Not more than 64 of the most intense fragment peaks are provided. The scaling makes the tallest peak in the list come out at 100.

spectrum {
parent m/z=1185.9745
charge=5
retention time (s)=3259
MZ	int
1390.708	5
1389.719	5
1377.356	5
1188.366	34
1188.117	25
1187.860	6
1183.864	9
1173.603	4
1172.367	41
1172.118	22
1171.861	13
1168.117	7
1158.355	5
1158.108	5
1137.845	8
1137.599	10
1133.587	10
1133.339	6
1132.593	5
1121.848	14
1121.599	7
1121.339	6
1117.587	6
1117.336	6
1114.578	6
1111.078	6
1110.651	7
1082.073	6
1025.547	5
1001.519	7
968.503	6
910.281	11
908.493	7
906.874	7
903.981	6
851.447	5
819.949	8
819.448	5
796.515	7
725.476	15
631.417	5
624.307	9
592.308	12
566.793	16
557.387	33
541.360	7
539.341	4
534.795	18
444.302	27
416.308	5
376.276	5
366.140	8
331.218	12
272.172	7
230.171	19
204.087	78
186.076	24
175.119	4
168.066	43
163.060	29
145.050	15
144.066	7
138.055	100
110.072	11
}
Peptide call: no peptide assigned

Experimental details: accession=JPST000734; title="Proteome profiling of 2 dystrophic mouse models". The sample was obtained from Mus musculus. Conditions of this sample: strain: C57BL/6 background; material: tibialis anterior muscle; health: mixed: healthy and Duchenne muscular dystrophy models; multiplexed genotypes: wild type, mdx, mdx52 (3 mice each); fraction: IEF fraction 41. Proteolysis was carried out with trypsin. Fragmentation by HCD; spectra measured on Q Exactive.